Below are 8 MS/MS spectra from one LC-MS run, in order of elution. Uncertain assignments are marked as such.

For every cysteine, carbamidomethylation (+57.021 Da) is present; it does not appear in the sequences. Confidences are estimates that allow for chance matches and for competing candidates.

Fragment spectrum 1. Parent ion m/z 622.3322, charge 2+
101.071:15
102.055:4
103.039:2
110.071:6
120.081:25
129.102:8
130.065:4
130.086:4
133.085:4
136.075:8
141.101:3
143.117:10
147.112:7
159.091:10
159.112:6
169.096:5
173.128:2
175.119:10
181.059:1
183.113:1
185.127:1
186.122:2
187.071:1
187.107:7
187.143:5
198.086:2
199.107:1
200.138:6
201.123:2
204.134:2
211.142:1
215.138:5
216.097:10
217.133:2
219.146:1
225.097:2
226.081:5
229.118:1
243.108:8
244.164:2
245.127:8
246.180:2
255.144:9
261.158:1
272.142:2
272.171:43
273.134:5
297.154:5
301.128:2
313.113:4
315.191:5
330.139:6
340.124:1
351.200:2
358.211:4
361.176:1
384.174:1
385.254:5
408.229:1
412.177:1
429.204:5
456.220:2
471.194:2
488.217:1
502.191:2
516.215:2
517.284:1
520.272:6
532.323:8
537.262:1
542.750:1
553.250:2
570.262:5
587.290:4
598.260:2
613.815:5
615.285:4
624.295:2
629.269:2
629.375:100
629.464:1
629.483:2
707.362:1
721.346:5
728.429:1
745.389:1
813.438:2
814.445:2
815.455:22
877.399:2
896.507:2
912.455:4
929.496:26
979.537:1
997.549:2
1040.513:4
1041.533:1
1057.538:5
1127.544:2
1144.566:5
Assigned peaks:
mz,ion
175.12,y(1) +R
272.17,y(2) +P
385.25,y(3) +I
532.32,y(4) +F
629.38,y(5) +P
315.19,y(5)²⁺
815.46,y(6) +W
408.23,y(6)²⁺
929.50,y(7) +N
187.11,b(2) +VS
429.20,b(4) +QN
615.29,b(5) +W
255.14,y(2)-NH3
169.10,b(2)-H2O
297.15,b(3)-H2O
412.18,b(4)-NH3
598.26,b(5)-NH3
159.11,a(2)
587.29,a(5)
613.82,precursor-NH3²⁺
198.09,int. SQ-H2O
211.14,int. IP
216.10,int. SQ
217.13,int. PF-CO
243.11,int. QN
245.13,int. PF
261.16,int. FI
273.13,int. NW-CO
301.13,int. NW
330.14,int. SQN
358.21,int. PFI
516.22,int. SQNW
101.07,Imm-Q
120.08,Imm-F
159.09,Imm-W
Shortlist:
#1 VSQNWPFIPR (confidence 99%)
Modified residues: none
Share of listed intensity explained: 67%
Protein match: NADH dehydrogenase [ubiquinone] 1 alpha subcomplex subunit 9, mitochondrial (ndufa9, Q559Z0)
Protein's organism: Dictyostelium discoideum

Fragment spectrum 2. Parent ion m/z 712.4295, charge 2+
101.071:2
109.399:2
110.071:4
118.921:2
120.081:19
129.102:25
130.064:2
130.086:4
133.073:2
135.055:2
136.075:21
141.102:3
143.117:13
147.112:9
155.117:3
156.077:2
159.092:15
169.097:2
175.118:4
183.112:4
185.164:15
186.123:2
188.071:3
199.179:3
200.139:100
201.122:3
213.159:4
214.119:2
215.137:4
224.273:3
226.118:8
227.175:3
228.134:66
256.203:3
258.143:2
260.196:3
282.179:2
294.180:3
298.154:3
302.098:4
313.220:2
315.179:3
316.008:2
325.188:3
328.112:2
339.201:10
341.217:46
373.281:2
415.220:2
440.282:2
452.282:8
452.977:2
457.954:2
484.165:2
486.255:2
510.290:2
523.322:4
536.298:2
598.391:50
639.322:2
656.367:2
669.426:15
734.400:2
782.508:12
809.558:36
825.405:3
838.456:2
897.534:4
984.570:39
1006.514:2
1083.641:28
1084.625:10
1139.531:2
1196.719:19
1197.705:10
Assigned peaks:
mz,ion
147.11,y(1) +K
260.20,y(2) +L
373.28,y(3) +L
598.39,y(5) +PQ
669.43,y(6) +A
782.51,y(7) +I
897.53,y(8) +D
984.57,y(9) +S
1083.64,y(10) +V
1196.72,y(11) +L
228.13,b(2) +NI
341.22,b(3) +L
440.28,b(4) +V
129.10,y(1)-H2O
130.09,y(1)-NH3
510.29,b(5)-NH3
200.14,a(2)
313.22,a(3)
141.10,int. AP-CO
169.10,int. AP
185.16,int. LV-CO
199.18,int. IL-CO
213.16,int. LV
226.12,int. PQ
227.18,int. IL
282.18,int. IAP
339.20,int. PQL
415.22,int. LVSD
452.28,int. PQLL
101.07,Imm-Q
Shortlist:
#1 NILVSDIAPQLLK (confidence 99%)
Modified residues: none
Share of listed intensity explained: 70%
Protein match: Vesicle-associated membrane protein 7B (vamp7B, Q86AQ7)
Protein's organism: Dictyostelium discoideum

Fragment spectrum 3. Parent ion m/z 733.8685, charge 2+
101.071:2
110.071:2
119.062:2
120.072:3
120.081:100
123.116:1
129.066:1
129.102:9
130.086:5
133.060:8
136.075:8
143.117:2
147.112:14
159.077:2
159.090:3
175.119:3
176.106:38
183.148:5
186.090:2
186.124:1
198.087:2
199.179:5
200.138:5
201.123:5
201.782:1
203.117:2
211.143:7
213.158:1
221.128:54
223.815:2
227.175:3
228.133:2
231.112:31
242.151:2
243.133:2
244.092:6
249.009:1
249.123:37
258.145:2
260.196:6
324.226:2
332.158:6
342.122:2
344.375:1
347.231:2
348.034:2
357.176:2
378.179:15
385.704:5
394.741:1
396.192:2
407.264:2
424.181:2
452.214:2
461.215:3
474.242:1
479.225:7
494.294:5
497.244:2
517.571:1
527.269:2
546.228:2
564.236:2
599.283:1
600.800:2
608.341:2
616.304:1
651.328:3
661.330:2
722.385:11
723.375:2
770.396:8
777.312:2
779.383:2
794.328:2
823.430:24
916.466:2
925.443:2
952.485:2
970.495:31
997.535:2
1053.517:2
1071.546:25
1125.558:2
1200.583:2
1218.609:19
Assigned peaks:
mz,ion
147.11,y(1) +K
260.20,y(2) +I
407.26,y(3) +F
494.29,y(4) +S
608.34,y(5) +N
722.39,y(6) +N
823.43,y(7) +T
970.50,y(8) +F
1071.55,y(9) +T
1218.61,y(10) +F
249.12,b(2) +FT
396.19,b(3) +F
497.24,b(4) +T
129.10,y(1)-H2O
130.09,y(1)-NH3
952.49,y(8)-H2O
1053.52,y(9)-H2O
527.27,y(9)-H2O²⁺
1200.58,y(10)-H2O
600.80,y(10)-H2O²⁺
651.33,y(11)-H2O²⁺
231.11,b(2)-H2O
378.18,b(3)-H2O
479.23,b(4)-H2O
221.13,a(2)
120.08,Imm-F
Shortlist:
#1 FTFTFTNNSFIK (confidence 99%)
Modified residues: none
Share of listed intensity explained: 68%
Protein match: NAP family protein (DDB_G0278269, Q54YF1)
Protein's organism: Dictyostelium discoideum

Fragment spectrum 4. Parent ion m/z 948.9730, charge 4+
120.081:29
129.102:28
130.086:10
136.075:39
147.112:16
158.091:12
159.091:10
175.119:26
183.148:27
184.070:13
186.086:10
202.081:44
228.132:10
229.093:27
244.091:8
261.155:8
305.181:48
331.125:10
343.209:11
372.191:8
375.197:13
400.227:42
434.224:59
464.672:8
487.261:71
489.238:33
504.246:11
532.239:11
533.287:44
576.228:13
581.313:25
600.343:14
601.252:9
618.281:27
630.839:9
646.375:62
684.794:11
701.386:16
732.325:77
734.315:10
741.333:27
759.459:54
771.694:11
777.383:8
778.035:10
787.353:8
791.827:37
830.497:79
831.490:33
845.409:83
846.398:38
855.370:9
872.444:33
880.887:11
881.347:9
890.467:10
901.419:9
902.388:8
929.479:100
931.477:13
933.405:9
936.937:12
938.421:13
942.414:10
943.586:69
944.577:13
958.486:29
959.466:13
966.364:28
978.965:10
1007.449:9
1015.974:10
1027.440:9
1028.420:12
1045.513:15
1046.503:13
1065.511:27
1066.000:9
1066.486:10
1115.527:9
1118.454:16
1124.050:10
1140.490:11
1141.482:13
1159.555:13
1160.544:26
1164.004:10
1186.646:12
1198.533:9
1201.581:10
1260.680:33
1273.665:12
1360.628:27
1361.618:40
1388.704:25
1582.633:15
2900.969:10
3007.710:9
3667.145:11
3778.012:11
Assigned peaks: no ion series assigned
Shortlist: none found

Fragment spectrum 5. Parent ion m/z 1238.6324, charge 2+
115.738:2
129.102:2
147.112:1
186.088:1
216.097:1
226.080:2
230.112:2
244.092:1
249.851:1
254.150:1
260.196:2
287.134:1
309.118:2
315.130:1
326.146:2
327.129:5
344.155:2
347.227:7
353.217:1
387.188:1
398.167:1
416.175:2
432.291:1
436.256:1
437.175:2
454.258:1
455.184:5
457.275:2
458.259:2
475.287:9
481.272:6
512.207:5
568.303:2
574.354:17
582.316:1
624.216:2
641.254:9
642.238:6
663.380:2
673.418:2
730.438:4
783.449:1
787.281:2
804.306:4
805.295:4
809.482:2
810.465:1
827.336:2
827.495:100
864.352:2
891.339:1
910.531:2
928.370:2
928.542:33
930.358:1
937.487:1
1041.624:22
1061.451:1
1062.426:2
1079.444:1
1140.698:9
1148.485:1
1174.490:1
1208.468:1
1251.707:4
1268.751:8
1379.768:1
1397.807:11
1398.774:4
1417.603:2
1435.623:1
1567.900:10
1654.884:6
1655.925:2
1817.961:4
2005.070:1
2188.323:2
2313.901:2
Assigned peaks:
mz,ion
147.11,y(1) +K
260.20,y(2) +L
347.23,y(3) +S
475.29,y(4) +Q
574.35,y(5) +V
673.42,y(6) +V
730.44,y(7) +G
827.50,y(8) +P
928.54,y(9) +T
1041.62,y(10) +L
1140.70,y(11) +V
1268.75,y(12) +Q
1397.81,y(13) +E
1567.90,y(15) +GL
244.09,b(2) +EN
1079.44,b(10)
1435.62,b(13) +EQV
129.10,y(1)-H2O
457.28,y(4)-H2O
458.26,y(4)-NH3
809.48,y(8)-H2O
810.47,y(8)-NH3
910.53,y(9)-H2O
1379.77,y(13)-H2O
226.08,b(2)-H2O
327.13,b(3)-H2O
455.18,b(4)-H2O
512.21,b(5)-H2O
641.25,b(6)-H2O
642.24,b(6)-NH3
804.31,b(7)-H2O
805.30,b(7)-NH3
891.34,b(8)-H2O
1061.45,b(10)-H2O
1062.43,b(10)-NH3
1417.60,b(13)-H2O
216.10,a(2)
186.09,int. QG
230.11,int. TQ
254.15,int. PGV
287.13,int. TQG
315.13,int. QGE
326.15,int. NTQ-H2O
344.16,int. NTQ
353.22,int. PGVV
387.19,int. SGLE
416.18,int. TQGE
481.27,int. PGVVQ
568.30,int. PGVVQS
Shortlist:
#1 ENTQGEYSGLEQVLTPGVVQSLK (confidence 99%)
Modified residues: none
Share of listed intensity explained: 85%
Protein match: Isocitrate dehydrogenase [NAD] regulatory subunit B, mitochondrial (idhB, Q54B68)
Protein's organism: Dictyostelium discoideum

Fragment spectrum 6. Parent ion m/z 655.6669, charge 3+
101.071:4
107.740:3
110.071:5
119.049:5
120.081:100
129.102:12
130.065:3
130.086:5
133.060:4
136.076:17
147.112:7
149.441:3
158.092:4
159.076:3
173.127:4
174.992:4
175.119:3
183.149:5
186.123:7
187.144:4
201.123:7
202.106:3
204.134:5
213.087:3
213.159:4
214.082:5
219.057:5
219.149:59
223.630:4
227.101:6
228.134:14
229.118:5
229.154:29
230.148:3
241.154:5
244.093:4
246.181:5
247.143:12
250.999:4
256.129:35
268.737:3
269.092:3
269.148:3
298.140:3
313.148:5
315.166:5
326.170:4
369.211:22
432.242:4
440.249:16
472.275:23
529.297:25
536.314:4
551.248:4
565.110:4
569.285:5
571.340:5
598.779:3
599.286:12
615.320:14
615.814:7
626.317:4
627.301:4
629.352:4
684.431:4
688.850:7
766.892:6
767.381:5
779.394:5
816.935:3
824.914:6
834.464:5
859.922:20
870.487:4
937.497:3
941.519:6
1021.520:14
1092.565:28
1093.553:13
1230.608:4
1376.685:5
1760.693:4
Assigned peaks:
mz,ion
175.12,y(1) +R
536.31,y(4) +LFT
779.39,y(6) +NE
1021.52,y(8) +EL
1092.57,y(9) +A
615.32,y(10)²⁺ +H
1376.69,y(11) +F
688.85,y(11)²⁺
766.89,y(13)²⁺ +GV
859.92,y(15)²⁺ +AD
247.14,b(2) +FV
158.09,y(1)-NH3
219.15,a(2)
244.09,int. ADG
110.07,Imm-H
120.08,Imm-F
Shortlist:
#1 FVADGVFHAELNELFTR (confidence 95%)
Modified residues: none
Share of listed intensity explained: 39%
Protein match: Small ribosomal subunit protein uS3 (rps3, P90526)
Protein's organism: Dictyostelium discoideum

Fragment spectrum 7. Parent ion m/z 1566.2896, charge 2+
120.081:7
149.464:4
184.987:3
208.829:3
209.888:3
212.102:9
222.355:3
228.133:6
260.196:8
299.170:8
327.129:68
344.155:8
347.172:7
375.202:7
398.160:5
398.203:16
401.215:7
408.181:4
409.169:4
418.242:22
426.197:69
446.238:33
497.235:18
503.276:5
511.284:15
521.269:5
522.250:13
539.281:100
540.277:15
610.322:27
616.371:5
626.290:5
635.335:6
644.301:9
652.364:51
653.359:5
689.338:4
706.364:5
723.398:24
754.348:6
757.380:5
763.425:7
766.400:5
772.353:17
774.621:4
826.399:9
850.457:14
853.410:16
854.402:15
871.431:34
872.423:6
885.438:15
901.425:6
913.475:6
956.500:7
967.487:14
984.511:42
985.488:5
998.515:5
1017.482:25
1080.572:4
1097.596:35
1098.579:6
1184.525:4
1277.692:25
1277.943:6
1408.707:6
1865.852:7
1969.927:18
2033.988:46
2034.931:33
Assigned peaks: no ion series assigned
Shortlist: not identified

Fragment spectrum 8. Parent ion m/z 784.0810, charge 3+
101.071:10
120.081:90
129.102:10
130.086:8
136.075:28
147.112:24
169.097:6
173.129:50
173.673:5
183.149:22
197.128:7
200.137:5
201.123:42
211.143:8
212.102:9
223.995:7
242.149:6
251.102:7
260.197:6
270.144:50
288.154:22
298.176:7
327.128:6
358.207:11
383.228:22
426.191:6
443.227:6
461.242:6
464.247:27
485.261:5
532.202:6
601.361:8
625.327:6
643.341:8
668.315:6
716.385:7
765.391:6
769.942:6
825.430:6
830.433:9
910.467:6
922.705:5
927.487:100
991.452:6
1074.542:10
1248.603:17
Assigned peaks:
mz,ion
147.11,y(1) +K
260.20,y(2) +L
601.36,y(5) +LNN
716.39,y(6) +D
830.43,y(7) +N
927.49,y(8) +P
464.25,y(8)²⁺
1074.54,y(9) +F
1248.60,y(11) +SS
201.12,b(2) +SL
288.15,b(3) +S
129.10,y(1)-H2O
130.09,y(1)-NH3
910.47,y(8)-NH3
270.14,b(3)-H2O
383.23,b(4)-H2O
173.13,a(2)
183.15,int. LP-CO
211.14,int. LP
212.10,int. PN
242.15,int. IQ
251.10,int. SY
298.18,int. SLP
327.13,int. PND
101.07,Imm-Q
120.08,Imm-F
136.08,Imm-Y
Shortlist:
#1 SLSLPISYIQSSFPNDLNNLK (confidence 99%)
Modified residues: none
Share of listed intensity explained: 84%
Protein match: IPT/TIG domain-containing protein (DDB_G0283481, Q54QY8)
Protein's organism: Dictyostelium discoideum

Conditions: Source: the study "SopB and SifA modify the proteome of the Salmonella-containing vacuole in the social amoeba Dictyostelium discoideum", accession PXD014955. Organisms in this study: Dictyostelium discoideum and Salmonella enterica subsp. enterica serovar Typhimurium str. 14028S. The sample: fraction: gel slice 7. Protease for the digest: trypsin. The mass spectrometer used was Q Exactive, with HCD as the fragmentation method.